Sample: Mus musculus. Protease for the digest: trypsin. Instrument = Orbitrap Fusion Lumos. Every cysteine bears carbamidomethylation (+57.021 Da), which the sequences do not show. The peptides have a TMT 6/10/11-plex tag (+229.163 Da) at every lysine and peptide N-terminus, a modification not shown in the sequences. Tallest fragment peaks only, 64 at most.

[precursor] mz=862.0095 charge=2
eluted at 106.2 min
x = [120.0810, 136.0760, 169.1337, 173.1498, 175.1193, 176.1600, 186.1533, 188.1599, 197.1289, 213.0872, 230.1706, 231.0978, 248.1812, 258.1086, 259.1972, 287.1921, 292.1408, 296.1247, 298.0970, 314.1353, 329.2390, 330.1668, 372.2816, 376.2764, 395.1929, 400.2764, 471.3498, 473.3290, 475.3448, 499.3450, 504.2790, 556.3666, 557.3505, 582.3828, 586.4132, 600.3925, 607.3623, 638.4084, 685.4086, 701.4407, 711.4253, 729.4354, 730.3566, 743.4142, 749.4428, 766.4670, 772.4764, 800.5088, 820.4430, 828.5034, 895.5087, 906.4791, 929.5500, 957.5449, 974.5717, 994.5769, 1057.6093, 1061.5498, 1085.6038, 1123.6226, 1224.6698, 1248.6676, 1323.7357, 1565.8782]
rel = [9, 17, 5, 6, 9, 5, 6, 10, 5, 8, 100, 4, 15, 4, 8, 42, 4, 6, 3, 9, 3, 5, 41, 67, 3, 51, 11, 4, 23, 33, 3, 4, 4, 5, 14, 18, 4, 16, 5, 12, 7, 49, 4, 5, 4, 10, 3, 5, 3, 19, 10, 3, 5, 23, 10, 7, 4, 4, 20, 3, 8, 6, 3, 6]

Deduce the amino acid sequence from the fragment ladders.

The precursor's neutral mass is 1722.004 Da, given m/z 862.0095 and charge 2+.

y ladder, starting at 19.018 for water plus a proton, read from the C-terminus:
y1 376.2764: +357.2586 = K(+229.16)
y2 475.3448: +99.0684 = V
y3 638.4084: +163.0636 = Y
y4 766.4670: +128.0586 = Q
y5 895.5087: +129.0417 = E
y6 994.5769: +99.0682 = V
y7 1123.6226: +129.0457 = E
y8 1224.6698: +101.0472 = T
y9 1323.7357: +99.0659 = V
Subtracting the last y ion from MH+: 399.28 = maybe A + V, or G + L/I, after taking off the terminal +229.16; order not shown

b ladder as read from the N-terminus, with a proton (1.007) as the base:
b1 287.1921: +286.1848 = G with the terminal +229.16
b2 400.2764: +113.0843 = L/I
b3 499.3450: +99.0686 = V
b4 600.3925: +101.0475 = T
b5 729.4354: +129.0429 = E
b6 828.5034: +99.0680 = V
b7 957.5449: +129.0415 = E
b8 1085.6038: +128.0589 = Q
b9 1248.6676: +163.0638 = Y
Subtracting water and the last b ion from MH+: 456.33 = maybe K(+229.16) + V; order not shown

The matching sequence is GIVTEVEQYVK, which has a calculated mass of 1721.997 Da. The ladders do not distinguish L from I.

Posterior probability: 99%
Marked peaks: imm(Y) (136.08), int TE-H2O (213.09), cleaved tag (230.17), int TE (231.10), int EQ (258.11), a1 (259.20), b1 (287.19), int VTE (330.17), a2 (372.28), y1 (376.28), b2 (400.28), a3 (471.35), y2 (475.34), b3 (499.35), b4-H2O (582.38), b4 (600.39), y3 (638.41), a5 (701.44), b5-H2O (711.43), b5 (729.44), y4-NH3 (749.44), y4 (766.47), a6 (800.51), b6 (828.50), y5 (895.51), a7 (929.55), b7 (957.54), y6 (994.58), a8 (1057.61), b8 (1085.60), y7 (1123.62), y8 (1224.67), b9 (1248.67), y9 (1323.74)